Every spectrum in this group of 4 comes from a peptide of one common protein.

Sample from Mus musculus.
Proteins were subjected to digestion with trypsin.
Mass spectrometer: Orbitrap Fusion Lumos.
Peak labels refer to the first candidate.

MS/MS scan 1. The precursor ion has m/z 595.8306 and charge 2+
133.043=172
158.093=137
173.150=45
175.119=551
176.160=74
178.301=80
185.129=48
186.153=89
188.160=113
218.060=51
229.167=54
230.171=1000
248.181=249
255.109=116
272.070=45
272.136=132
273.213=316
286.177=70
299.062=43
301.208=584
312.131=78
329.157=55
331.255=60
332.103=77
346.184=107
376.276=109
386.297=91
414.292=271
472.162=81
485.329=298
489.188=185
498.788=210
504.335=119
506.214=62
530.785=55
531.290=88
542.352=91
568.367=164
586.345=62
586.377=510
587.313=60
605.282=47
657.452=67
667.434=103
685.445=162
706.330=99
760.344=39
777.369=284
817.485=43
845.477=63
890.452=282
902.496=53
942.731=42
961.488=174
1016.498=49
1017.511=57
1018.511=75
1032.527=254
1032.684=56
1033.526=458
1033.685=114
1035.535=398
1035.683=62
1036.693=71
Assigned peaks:
mz,ion
175.119,y1
346.184,y3
506.214,y4
605.282,y5
706.330,y6
777.369,y7
890.452,y8
301.208,b1
414.292,b2
485.329,b3
586.377,b4
685.445,b5
845.477,b6
902.496,b7
158.093,y1-NH3
272.136,y2-NH3
329.157,y3-NH3
489.188,y4-NH3
760.344,y7-NH3
568.367,b4-H2O
667.434,b5-H2O
273.213,a1
386.297,a2
657.452,a5
817.485,a6
587.313,parent-NH3++
185.129,internal-IA
218.060,internal-C[Carbamidomethyl]G
286.177,internal-IAT
332.103,internal-C[Carbamidomethyl]GN
133.043,immonium C(cam)
230.171,tag ion
Peptide: [TMT6plex]-AIATVC[Carbamidomethyl]GNR (prob. 99%)

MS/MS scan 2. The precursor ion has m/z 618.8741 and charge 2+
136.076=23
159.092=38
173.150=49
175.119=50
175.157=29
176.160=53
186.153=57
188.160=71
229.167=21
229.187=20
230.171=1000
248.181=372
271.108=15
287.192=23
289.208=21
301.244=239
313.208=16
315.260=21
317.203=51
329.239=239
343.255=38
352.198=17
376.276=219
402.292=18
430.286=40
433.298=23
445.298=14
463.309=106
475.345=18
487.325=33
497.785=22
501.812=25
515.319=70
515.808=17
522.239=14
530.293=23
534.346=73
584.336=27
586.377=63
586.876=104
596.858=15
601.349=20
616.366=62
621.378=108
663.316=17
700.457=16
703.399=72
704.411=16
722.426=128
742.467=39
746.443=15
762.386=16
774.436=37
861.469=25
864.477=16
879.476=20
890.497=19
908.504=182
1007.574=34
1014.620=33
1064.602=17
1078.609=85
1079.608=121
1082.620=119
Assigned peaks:
mz,ion
376.276,y1
463.309,y2
534.346,y3
621.378,y4
722.426,y5
908.504,y6
329.239,b1
515.319,b2
616.366,b3
703.399,b4
774.436,b5
861.469,b6
445.298,y2-H2O
704.411,y5-H2O
890.497,y6-H2O
301.244,a1
487.325,a2
746.443,a5
159.092,immonium W
230.171,tag ion
Peptide: [TMT6plex]-VWTSASK[TMT6plex] (prob. 99%)

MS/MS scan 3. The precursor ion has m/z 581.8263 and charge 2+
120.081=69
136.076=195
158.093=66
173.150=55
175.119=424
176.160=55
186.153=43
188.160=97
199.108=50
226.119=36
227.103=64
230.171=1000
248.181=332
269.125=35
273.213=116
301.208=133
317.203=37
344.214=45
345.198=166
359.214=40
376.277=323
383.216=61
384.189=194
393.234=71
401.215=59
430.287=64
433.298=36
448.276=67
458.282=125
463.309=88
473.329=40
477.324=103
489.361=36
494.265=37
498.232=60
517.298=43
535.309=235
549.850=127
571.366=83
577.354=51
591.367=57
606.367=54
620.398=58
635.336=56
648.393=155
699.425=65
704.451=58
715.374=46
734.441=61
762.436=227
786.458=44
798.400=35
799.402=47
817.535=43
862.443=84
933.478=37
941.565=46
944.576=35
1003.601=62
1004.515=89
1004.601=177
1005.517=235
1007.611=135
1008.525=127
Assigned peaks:
mz,ion
175.119,y1
401.215,y3
715.374,y6
862.443,y7
301.208,b1
448.276,b2
535.309,b3
648.393,b4
762.436,b5
158.093,y1-NH3
384.189,y3-NH3
498.232,y4-NH3
517.298,b3-H2O
273.213,a1
620.398,a4
734.441,a5
120.081,immonium F
230.171,tag ion
Peptide: [TMT6plex]-AFSLNPER (prob. 99%)

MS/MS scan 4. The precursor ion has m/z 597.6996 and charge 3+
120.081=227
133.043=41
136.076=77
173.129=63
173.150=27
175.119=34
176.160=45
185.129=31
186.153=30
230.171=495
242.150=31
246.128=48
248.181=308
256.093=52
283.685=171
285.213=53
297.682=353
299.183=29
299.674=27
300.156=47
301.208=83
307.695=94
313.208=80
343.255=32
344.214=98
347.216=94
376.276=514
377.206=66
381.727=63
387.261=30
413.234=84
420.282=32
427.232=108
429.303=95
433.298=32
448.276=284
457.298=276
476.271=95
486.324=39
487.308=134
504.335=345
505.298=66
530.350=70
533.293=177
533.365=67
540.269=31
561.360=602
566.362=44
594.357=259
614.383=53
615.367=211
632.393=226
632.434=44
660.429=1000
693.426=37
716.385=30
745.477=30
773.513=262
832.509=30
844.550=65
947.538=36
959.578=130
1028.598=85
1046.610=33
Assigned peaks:
mz,ion
376.276,y1
504.335,y2
632.393,y3
745.477,y4
832.509,y5
947.538,y6
301.208,b1
448.276,b2
561.360,b3
660.429,b4
773.513,b5
844.550,b6
959.578,b7
1046.610,b8
486.324,y2-H2O
487.308,y2-NH3
614.383,y3-H2O
615.367,y3-NH3
1028.598,b8-H2O
420.282,a2
533.365,a3
632.434,a4
185.129,internal-IA
242.150,internal-LQ
300.156,internal-IAD
120.081,immonium F
230.171,tag ion
Peptide: [TMT6plex]-AFLVIADSLQQK[TMT6plex] (prob. 99%)

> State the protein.
Protein furry homolog (Fry, E9Q8I9).